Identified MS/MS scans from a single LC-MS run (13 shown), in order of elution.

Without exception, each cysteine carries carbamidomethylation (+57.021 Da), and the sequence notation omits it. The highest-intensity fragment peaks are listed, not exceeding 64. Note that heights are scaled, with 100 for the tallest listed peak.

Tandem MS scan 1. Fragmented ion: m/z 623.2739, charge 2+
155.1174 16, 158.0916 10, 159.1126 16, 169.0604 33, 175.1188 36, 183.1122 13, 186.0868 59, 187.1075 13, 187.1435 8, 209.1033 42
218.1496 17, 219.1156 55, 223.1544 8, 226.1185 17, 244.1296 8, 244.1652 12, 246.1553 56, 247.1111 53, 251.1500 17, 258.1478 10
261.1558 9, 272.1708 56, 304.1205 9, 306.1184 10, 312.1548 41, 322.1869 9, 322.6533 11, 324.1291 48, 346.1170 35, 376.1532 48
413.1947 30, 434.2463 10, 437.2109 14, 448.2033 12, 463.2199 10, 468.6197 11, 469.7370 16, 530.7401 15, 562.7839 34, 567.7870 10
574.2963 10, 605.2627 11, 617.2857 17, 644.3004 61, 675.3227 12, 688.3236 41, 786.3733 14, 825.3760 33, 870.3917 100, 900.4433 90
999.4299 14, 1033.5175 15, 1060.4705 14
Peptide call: M[Oxidation]VEPEPGEDAR, firm
Annotated peaks:
y(1) +R	175.1188
y(2) +A	246.1553
y(6)	644.3004
y(6)++	322.6533
y(8) +PE	870.3917
y(9) +E	999.4299
b(2) +M[Oxidation]V	247.1111
b(3) +E	376.1532
y(1)-NH3	158.0916
b(2)-CH4SO	183.1122
b(3)-CH4SO	312.1548
a(2)	219.1156
Apparently also in the isolation window: GQCPQNLDDAK (2+, m/z 623.28): b(2) 186.0868, y(2) 218.1496, b(3) 346.1170, y(4) 448.2033, y(8) 900.4433, y(9) 1060.4705

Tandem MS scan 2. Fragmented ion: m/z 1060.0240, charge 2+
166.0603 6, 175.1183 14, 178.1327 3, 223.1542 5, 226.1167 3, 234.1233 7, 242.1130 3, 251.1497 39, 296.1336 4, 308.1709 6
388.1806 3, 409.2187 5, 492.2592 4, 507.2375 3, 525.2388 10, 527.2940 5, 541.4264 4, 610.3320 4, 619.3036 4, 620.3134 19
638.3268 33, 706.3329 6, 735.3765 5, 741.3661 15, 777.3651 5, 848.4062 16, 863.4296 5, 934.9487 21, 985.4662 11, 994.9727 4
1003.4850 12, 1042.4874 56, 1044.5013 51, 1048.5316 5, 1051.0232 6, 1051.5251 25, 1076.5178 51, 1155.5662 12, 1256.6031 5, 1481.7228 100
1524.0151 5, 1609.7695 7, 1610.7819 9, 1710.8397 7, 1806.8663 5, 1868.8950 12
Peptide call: IHGTTQPQTIGHAASNGCIR, firm
Annotated peaks:
y(1) +R	175.1183
y(5)	619.3036
y(6) +S	706.3329
y(7) +A	777.3651
y(8) +A	848.4062
y(9) +H	985.4662
y(10) +G	1042.4874
y(11) +I	1155.5662
y(12) +T	1256.6031
y(14) +PQ	1481.7228
y(14)++	741.3661
y(15) +Q	1609.7695
y(16) +T	1710.8397
y(18) +GT	1868.8950
y(18)++	934.9487
y(19)++ +H	1003.4850
b(2) +IH	251.1497
b(3) +G	308.1709
b(4) +T	409.2187
b(6) +TQ	638.3268
b(7) +P	735.3765
b(8) +Q	863.4296
y(19)-NH3++	994.9727
b(5)-H2O	492.2592
b(6)-H2O	620.3134
a(2)	223.1542
a(6)	610.3320
p-H2O++	1051.0232
p-NH3++	1051.5251
internal QP	226.1167
internal HGT	296.1336
internal GTTQ	388.1806
y(15) iso1	1610.7819

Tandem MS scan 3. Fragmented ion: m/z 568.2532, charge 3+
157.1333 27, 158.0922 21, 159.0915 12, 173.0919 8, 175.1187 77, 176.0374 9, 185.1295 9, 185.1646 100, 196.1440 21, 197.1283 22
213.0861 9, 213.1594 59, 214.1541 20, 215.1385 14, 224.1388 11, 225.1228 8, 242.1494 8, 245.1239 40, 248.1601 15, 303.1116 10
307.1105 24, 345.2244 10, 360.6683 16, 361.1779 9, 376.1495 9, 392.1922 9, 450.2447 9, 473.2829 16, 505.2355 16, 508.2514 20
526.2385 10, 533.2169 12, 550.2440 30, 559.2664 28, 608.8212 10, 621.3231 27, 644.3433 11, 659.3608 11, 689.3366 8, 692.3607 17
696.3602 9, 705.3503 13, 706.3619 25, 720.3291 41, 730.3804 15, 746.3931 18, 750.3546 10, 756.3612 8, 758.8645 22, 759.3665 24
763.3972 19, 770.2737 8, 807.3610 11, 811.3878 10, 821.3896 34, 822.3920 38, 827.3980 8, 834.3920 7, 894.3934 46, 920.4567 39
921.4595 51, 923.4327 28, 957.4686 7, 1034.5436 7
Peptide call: CPPDDANVESLSGGER, good
Annotated peaks:
y(1) +R	175.1187
y(3) +GE	361.1779
y(5) +SG	505.2355
y(7) +SL	705.3503
y(8) +E	834.3920
b(7)	770.2737
y(1)-NH3	158.0922
Apparently also in the isolation window: ALGNRDEAQSWQAVR (3+, m/z 567.62): b(2) 185.1295, b(3) 242.1494, y(3) 345.2244, y(4) 473.2829, y(5) 659.3608, y(6) 746.3931, b(7) 756.3612, b(8) 827.3980

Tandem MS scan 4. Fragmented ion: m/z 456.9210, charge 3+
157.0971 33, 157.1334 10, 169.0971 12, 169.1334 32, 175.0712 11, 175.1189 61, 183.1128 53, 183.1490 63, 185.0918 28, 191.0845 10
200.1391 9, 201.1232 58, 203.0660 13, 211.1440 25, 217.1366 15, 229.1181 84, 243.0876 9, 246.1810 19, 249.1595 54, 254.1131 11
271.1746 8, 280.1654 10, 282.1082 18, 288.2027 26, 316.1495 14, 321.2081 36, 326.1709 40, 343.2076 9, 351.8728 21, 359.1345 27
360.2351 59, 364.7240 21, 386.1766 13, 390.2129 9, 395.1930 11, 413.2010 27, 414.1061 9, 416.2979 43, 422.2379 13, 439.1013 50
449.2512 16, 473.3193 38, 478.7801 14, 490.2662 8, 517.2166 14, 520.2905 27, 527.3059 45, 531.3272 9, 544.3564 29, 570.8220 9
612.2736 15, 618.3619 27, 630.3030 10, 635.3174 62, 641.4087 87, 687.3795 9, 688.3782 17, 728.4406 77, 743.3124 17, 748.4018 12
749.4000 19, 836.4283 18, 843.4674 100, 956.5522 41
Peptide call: LDSPLDSPAIGKR, firm
Annotated peaks:
y(1) +R	175.1189
y(3) +GK	360.2351
y(4) +I	473.3193
y(5) +A	544.3564
y(6) +P	641.4087
y(6)++	321.2081
y(7) +S	728.4406
y(7)++	364.7240
y(8) +D	843.4674
y(8)++	422.2379
y(9) +L	956.5522
y(9)++	478.7801
y(10)++ +P	527.3059
y(10)+++	351.8728
y(11)++ +S	570.8220
b(2) +LD	229.1181
b(3) +S	316.1495
b(4) +P	413.2010
y(3)-NH3	343.2076
b(4)-H2O	395.1930
a(2)	201.1232
internal SP-CO	157.0971
internal PA	169.0971
internal DS-CO	175.0712
internal PL-CO	183.1490
internal SP	185.0918
internal DS	203.0660
internal PL	211.1440
internal PLD	326.1709

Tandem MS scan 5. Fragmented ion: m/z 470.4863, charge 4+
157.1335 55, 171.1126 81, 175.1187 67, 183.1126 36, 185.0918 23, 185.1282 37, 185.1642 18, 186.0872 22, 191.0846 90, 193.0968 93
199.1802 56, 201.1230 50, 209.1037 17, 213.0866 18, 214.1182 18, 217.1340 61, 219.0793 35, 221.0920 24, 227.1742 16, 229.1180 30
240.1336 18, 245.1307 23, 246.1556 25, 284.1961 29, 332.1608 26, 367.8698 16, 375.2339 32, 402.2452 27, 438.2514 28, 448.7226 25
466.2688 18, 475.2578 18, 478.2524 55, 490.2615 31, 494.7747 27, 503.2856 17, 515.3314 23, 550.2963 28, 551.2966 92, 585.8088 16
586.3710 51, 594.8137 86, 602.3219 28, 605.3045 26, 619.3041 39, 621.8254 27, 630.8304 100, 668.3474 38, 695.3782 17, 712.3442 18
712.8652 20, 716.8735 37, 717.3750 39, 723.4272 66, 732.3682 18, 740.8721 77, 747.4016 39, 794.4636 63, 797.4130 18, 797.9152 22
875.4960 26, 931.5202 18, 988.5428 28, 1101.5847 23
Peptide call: SMLDPFSPEKKEDVTR, firm
Annotated peaks:
y(1) +R	175.1187
y(3) +VT	375.2339
y(4) +D	490.2615
y(5) +E	619.3041
y(6) +K	747.4016
y(7) +K	875.4960
y(7)++	438.2514
y(9) +PE	1101.5847
y(9)++	551.2966
y(9)+++	367.8698
y(10)++ +S	594.8137
y(11)++ +F	668.3474
y(12)++ +P	716.8735
y(12)+++	478.2524
b(2) +SM	219.0793
b(3) +L	332.1608
y(10)-H2O++	585.8088
a(2)	191.0846
y(12)++ iso1	717.3750
Apparently also in the isolation window: VAILGYGSQGHAHALNLR (4+, m/z 470.01): b(2) 171.1126, b(3) 284.1961, y(3) 402.2452, y(4) 515.3314, y(6) 723.4272, y(7) 794.4636, y(8) 931.5202, y(9) 988.5428

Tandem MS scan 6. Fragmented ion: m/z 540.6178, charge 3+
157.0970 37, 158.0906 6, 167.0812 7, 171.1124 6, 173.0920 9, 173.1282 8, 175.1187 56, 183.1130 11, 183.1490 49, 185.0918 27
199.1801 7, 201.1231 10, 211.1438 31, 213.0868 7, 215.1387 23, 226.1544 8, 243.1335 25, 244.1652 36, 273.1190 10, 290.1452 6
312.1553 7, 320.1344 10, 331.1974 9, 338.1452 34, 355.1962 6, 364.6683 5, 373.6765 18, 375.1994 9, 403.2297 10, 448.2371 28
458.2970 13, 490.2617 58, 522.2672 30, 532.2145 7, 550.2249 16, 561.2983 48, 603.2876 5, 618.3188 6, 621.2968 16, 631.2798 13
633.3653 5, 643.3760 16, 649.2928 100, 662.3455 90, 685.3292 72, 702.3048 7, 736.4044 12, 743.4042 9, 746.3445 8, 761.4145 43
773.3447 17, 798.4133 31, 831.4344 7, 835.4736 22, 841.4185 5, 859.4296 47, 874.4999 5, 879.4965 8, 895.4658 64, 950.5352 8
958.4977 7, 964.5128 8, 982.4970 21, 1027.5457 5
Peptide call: EAHPDVPIVTASLDR, firm
Annotated peaks:
y(1) +R	175.1187
y(2) +D	290.1452
y(3) +L	403.2297
y(4) +S	490.2617
y(5) +A	561.2983
y(6) +T	662.3455
y(7) +V	761.4145
y(8) +I	874.4999
b(3) +EAH	338.1452
b(5) +PD	550.2249
b(6) +V	649.2928
b(7) +P	746.3445
b(7)++	373.6765
b(8) +I	859.4296
b(9) +V	958.4977
y(1)-NH3	158.0906
y(2)-NH3	273.1190
y(7)-H2O	743.4042
b(3)-H2O	320.1344
b(5)-H2O	532.2145
b(6)-H2O	631.2798
b(7)-H2O++	364.6683
b(8)-H2O	841.4185
a(2)	173.0920
a(6)	621.2968
a(8)	831.4344
internal VT-CO	173.1282
internal VT-H2O	183.1130
internal PI-CO	183.1490
internal PD-CO	185.0918
internal VT	201.1231
internal PI	211.1438
internal PD	213.0868
internal PDV	312.1553

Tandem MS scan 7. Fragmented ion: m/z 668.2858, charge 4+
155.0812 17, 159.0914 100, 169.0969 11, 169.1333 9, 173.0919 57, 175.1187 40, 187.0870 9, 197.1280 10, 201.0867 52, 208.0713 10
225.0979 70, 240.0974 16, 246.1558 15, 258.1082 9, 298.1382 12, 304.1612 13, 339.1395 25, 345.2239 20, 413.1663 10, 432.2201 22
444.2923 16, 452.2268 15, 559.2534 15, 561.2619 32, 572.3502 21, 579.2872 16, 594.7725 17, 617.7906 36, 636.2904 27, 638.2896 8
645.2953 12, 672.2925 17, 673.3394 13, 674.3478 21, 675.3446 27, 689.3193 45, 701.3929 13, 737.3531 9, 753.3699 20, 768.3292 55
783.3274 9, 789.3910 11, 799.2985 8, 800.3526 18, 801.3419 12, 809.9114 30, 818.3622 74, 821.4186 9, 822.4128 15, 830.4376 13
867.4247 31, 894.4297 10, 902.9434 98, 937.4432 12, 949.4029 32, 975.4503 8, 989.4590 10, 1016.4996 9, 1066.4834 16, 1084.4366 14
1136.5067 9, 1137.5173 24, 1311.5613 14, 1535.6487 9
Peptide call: SHNIGEVHDGAATMDWMEQEQER, firm
Annotated peaks:
y(1) +R	175.1187
y(2) +E	304.1612
y(3) +Q	432.2201
y(4) +E	561.2619
y(5) +Q	689.3193
y(6) +E	818.3622
y(7) +M	949.4029
b(2) +SH	225.0979
b(3) +N	339.1395
b(4) +I	452.2268
b(6) +GE	638.2896
b(7) +V	737.3531
b(11)++	559.2534
b(12)++ +A	594.7725
b(13)++ +T	645.2953
b(15) +MD	1535.6487
b(15)++	768.3292
y(5)-NH3	672.2925
y(6)-H2O	800.3526
y(6)-NH3	801.3419
b(13)-H2O++	636.2904
internal AT-H2O	155.0812
internal AT	173.0919
internal EQ-H2O	240.0974
internal EQ	258.1082
immonium W	159.0914

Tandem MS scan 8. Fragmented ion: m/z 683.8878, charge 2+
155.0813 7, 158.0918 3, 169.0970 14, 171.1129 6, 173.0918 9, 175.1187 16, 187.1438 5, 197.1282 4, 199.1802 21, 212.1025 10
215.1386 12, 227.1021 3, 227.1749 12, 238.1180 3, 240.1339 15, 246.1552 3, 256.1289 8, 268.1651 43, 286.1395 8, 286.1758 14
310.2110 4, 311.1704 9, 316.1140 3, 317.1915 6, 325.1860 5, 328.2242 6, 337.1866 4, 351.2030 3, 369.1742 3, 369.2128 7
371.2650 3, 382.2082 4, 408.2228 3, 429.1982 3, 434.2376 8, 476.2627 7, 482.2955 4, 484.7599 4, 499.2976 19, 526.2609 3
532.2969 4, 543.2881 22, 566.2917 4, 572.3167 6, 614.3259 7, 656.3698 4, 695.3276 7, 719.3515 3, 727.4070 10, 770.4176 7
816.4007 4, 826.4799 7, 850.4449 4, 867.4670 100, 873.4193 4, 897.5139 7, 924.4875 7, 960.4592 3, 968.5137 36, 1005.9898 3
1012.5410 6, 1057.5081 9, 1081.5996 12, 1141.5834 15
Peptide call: ATLLTPNLPEAAR, firm
Annotated peaks:
y(1) +R	175.1187
y(2) +A	246.1552
y(3) +A	317.1915
y(5) +PE	543.2881
y(6) +L	656.3698
y(7) +N	770.4176
y(8) +P	867.4670
y(8)++	434.2376
y(9) +T	968.5137
y(9)++	484.7599
y(10) +L	1081.5996
b(2) +AT	173.0918
b(3) +L	286.1758
y(1)-NH3	158.0918
y(5)-NH3	526.2609
y(8)-NH3	850.4449
y(10)-H2O++	532.2969
b(2)-H2O	155.0813
b(3)-H2O	268.1651
b(5)-H2O	482.2955
internal TL-CO	187.1438
internal TL-H2O	197.1282
internal LL-CO	199.1802
internal PN	212.1025
internal TL	215.1386
internal PE	227.1021
internal LL	227.1749
internal TLL-H2O	310.2110
internal PNL	325.1860
internal TLL	328.2242
internal PEAA	369.1742

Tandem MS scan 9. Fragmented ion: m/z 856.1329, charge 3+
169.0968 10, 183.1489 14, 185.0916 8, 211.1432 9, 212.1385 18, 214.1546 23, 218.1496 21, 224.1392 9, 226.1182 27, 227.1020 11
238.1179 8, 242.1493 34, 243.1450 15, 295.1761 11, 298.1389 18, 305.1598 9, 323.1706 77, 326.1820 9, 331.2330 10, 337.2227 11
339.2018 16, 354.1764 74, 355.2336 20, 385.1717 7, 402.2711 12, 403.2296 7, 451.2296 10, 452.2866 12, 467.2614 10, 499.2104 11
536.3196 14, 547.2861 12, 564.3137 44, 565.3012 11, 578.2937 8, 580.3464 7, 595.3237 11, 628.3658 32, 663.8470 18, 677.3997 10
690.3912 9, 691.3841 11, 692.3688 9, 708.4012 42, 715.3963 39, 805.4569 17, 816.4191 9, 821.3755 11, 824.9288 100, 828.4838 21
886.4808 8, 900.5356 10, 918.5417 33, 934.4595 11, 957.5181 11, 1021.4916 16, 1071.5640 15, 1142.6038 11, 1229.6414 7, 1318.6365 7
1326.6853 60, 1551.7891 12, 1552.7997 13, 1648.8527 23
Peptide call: QIIPAGQPLPPQPSANEISPEALAK, firm
Annotated peaks:
y(2) +AK	218.1496
y(3) +L	331.2330
y(4) +A	402.2711
y(6) +PE	628.3658
y(7) +S	715.3963
y(8) +I	828.4838
y(9) +E	957.5181
y(10) +N	1071.5640
y(11) +A	1142.6038
y(12) +S	1229.6414
y(13) +P	1326.6853
y(13)++	663.8470
y(15) +PQ	1551.7891
y(16) +P	1648.8527
y(16)++	824.9288
b(2) +QI	242.1493
b(3) +I	355.2336
b(4) +P	452.2866
b(6) +AG	580.3464
b(7) +Q	708.4012
b(8) +P	805.4569
b(9) +L	918.5417
y(16)-NH3++	816.4191
b(2)-H2O	224.1392
b(3)-H2O	337.2227
b(7)-H2O	690.3912
b(7)-NH3	691.3841
b(9)-H2O	900.5356
a(2)	214.1546
internal PA	169.0968
internal IP-CO	183.1489
internal PS	185.0916
internal IP	211.1432
internal QP	226.1182
internal PE	227.1020
internal PEA	298.1389
internal PPQ	323.1706
internal QPL	339.2018
internal PAGQ	354.1764
internal SPEA	385.1717
internal PAGQP	451.2296
internal PSANE	499.2104
internal PAGQPL	564.3137
internal PPQPSA	578.2937
y(15) iso1	1552.7997

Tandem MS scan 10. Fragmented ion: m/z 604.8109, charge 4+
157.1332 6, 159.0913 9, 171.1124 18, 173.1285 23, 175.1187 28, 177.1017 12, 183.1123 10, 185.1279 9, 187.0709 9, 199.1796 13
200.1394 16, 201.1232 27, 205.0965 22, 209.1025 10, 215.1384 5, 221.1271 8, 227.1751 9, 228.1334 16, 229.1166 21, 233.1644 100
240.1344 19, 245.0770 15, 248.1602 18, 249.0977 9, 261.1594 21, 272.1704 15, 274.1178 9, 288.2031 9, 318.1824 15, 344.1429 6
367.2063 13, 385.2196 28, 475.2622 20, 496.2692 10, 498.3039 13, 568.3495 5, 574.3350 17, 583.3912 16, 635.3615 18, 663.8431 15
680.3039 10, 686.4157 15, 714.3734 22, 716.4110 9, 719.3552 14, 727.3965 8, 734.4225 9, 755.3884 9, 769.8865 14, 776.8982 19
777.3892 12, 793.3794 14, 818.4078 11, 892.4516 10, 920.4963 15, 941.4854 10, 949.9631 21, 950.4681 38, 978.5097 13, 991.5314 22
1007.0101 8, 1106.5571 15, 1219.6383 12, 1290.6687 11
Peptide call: IFGSIDEVQHALDAGEVHLHTK, firm
Annotated peaks:
y(2) +TK	248.1602
y(3) +H	385.2196
y(4) +L	498.3039
y(5) +H	635.3615
y(6) +V	734.4225
y(8) +GE	920.4963
y(9) +A	991.5314
y(9)++	496.2692
y(10) +D	1106.5571
y(11) +L	1219.6383
y(12) +A	1290.6687
y(13)++ +H	714.3734
y(16)++ +EVQ	892.4516
y(17)++ +D	949.9631
y(20)+++ +GSI	719.3552
b(2) +IF	261.1594
b(3) +G	318.1824
b(15)++	777.3892
y(3)-H2O	367.2063
y(6)-H2O	716.4110
y(14)-NH3++	769.8865
a(2)	233.1644
internal AL-CO	157.1332
internal SI-CO	173.1285
internal FG-CO	177.1017
internal SI-H2O	183.1123
internal AL	185.1279
internal DA	187.0709
internal VQ-CO	200.1394
internal SI	201.1232
internal FG	205.0965
internal HA	209.1025
internal VQ	228.1334
internal ID	229.1166
internal DE	245.0770
internal DEV	344.1429
y(17)++ iso1	950.4681

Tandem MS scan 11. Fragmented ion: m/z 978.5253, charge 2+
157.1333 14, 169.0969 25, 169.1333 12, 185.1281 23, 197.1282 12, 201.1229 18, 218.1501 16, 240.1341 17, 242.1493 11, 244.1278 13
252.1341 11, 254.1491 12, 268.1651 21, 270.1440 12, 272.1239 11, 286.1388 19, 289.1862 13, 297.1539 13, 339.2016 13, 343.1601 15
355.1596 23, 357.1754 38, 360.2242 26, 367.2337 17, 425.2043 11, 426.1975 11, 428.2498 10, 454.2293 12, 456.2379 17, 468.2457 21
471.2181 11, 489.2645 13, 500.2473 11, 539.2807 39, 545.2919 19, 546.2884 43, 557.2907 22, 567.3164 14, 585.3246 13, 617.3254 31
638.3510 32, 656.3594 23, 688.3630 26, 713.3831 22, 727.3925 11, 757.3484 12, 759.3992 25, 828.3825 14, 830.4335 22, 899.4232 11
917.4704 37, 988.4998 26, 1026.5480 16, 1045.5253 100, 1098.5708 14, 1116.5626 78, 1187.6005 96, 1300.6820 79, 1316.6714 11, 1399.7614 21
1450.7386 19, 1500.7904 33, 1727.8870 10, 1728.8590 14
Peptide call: ALGDVTVLAAGASAAAAGEAAAK, firm
Annotated peaks:
y(2) +AK	218.1501
y(3) +A	289.1862
y(4) +A	360.2242
y(5) +E	489.2645
y(6) +G	546.2884
y(7) +A	617.3254
y(8) +A	688.3630
y(9) +A	759.3992
y(10) +A	830.4335
y(11) +S	917.4704
y(12) +A	988.4998
y(13) +G	1045.5253
y(14) +A	1116.5626
y(15) +A	1187.6005
y(16) +L	1300.6820
y(17) +V	1399.7614
y(18) +T	1500.7904
b(2) +AL	185.1281
b(3) +G	242.1493
b(4) +D	357.1754
b(5) +V	456.2379
b(6) +T	557.2907
b(7) +V	656.3594
y(2)-NH3	201.1229
b(6)-H2O	539.2807
b(7)-H2O	638.3510
a(2)	157.1333
a(5)	428.2498
internal GDV	272.1239
internal LGD	286.1388
internal EAAA	343.1601

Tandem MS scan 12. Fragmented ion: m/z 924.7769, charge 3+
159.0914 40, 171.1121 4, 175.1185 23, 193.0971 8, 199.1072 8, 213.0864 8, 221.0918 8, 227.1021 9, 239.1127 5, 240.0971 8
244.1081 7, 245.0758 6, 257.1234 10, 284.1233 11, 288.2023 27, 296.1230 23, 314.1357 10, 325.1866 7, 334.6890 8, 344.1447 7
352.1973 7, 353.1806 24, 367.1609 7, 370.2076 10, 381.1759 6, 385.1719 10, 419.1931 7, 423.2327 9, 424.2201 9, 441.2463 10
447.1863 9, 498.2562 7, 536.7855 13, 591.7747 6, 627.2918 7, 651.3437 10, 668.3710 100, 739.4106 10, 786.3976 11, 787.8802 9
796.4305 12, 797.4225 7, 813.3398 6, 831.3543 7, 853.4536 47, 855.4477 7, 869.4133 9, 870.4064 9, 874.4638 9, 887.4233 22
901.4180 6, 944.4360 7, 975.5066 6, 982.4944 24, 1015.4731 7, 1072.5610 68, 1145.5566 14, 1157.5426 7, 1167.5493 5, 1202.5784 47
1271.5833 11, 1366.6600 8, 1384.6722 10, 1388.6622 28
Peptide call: QQIAPEGYPDTAIWGYEGGAPGPEIR, firm
Annotated peaks:
y(1) +R	175.1185
y(2) +I	288.2023
y(6)	668.3710
y(6)++	334.6890
y(7) +A	739.4106
y(8) +G	796.4305
y(9) +G	853.4536
y(10) +E	982.4944
y(11) +Y	1145.5566
y(12) +G	1202.5784
y(13) +W	1388.6622
b(2) +QQ	257.1234
b(3) +I	370.2076
b(4) +A	441.2463
b(8)	887.4233
b(12)	1271.5833
b(13) +I	1384.6722
y(6)-NH3	651.3437
y(22)-H2O++	1157.5426
b(2)-H2O	239.1127
b(2)-NH3	240.0971
b(3)-H2O	352.1973
b(3)-NH3	353.1806
b(4)-H2O	423.2327
b(4)-NH3	424.2201
b(8)-H2O	869.4133
b(13)-H2O	1366.6600
internal GY-CO	193.0971
internal PE-CO	199.1072
internal PD	213.0864
internal GY	221.0918
internal PE	227.1021
internal WG	244.1081
internal PEG	284.1233
internal PDT-H2O	296.1230
internal PDT	314.1357
internal PGPE	381.1759
internal PDTA	385.1719
internal PEGY	447.1863
internal PDTAI	498.2562
immonium W	159.0914

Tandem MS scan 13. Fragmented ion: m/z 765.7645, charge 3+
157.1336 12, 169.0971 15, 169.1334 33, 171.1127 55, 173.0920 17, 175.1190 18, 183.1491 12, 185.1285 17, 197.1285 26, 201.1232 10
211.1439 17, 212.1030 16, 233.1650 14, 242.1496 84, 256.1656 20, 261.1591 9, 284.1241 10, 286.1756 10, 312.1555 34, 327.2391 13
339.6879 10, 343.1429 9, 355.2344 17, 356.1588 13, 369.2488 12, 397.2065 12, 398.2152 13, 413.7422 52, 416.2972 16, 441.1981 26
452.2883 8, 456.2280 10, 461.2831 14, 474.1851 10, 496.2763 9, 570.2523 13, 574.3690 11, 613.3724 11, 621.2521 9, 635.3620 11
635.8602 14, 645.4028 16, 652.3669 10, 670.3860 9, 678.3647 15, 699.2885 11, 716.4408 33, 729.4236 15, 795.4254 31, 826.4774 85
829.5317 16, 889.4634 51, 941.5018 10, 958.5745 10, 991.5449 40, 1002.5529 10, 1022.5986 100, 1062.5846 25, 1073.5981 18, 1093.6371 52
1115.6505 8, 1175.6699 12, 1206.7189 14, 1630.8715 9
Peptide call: VAALLSGDVDFIAPVPPTDLKR with an M+1 precursor, good
Annotated peaks:
y(1) +R	175.1190
y(3) +LK	416.2972
y(6) +PTD	729.4236
y(7)++ +P	413.7422
y(9) +PV	1022.5986
y(10) +A	1093.6371
y(11) +I	1206.7189
y(20)++	1062.5846
b(2) +VA	171.1127
b(3) +A	242.1496
b(4) +L	355.2344
b(10)	941.5018
a(4)	327.2391
internal AL-CO	157.1336
internal AP	169.0971
internal PV-CO	169.1334
internal AL	185.1285
internal PV	197.1285
internal LS	201.1232
internal FI-CO	233.1650
internal AAL	256.1656
internal FI	261.1591
internal AALL	369.2488
internal PPTDLK	652.3669

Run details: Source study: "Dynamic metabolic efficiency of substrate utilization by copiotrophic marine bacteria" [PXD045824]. The study covers Alteromonas macleodii and Ruegeria pomeroyi DSS-3. Experimental condition: strain: DSS-3; material: cells; medium: acetate. The enzyme used for digestion was trypsin. MS instrument: Orbitrap Fusion.